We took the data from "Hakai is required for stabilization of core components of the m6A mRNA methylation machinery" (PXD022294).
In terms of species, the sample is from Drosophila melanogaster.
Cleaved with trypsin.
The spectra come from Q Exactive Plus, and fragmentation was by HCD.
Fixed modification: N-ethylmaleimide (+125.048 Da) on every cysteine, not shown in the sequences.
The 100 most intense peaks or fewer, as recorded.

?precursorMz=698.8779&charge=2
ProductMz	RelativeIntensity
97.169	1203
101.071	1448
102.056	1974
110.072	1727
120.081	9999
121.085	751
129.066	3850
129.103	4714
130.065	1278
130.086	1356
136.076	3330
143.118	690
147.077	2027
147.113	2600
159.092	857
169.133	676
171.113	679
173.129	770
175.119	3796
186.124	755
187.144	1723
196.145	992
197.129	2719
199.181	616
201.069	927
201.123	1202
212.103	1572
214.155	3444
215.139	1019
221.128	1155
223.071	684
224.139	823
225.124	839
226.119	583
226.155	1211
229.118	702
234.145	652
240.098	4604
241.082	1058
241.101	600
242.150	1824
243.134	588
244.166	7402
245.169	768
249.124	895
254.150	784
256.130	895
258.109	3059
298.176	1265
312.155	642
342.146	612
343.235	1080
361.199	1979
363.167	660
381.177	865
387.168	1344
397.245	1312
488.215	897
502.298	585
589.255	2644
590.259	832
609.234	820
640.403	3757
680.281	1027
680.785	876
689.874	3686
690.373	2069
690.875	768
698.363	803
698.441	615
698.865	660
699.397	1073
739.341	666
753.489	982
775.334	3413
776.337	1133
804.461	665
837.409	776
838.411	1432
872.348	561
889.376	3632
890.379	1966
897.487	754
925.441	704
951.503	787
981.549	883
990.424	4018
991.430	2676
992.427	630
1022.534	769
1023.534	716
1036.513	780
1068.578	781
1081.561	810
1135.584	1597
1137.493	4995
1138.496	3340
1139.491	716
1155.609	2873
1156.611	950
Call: QLSSCLPSIVPK (prob. 99%)
PTMs: only the fixed ones | Chemical formula: C62H105N15O19S | Calculated mass: 1395.7432 Da | Species: Drosophila melanogaster | Neutral mass: 1395.741 Da | Stretches of unproven order: Q1-L2, P7-I9
Matched peaks: 147.113 y_1, 244.166 y_2, 343.235 y_3, 640.403 y_6, 753.489 y_7, 981.549 y_8, 1068.578 y_9, 1155.609 y_10, 242.150 b_2, 129.103 y_1-H2O, 130.086 y_1-NH3, 226.155 y_2-H2O, 224.139 b_2-H2O, 225.124 b_2-NH3, 312.155 b_3-NH3, 739.341 b_6-H2O, 1036.513 b_9-H2O, 1135.584 b_10-H2O, 101.071 a_1, 214.155 a_2, 689.874 precursor-H2O++, 298.176 int LPS, 397.245 int PSIV, 245.169 y_2 M+1, 690.373 precursor-H2O++ M+1, 690.875 precursor-H2O++ M+2, 1156.611 y_10 M+1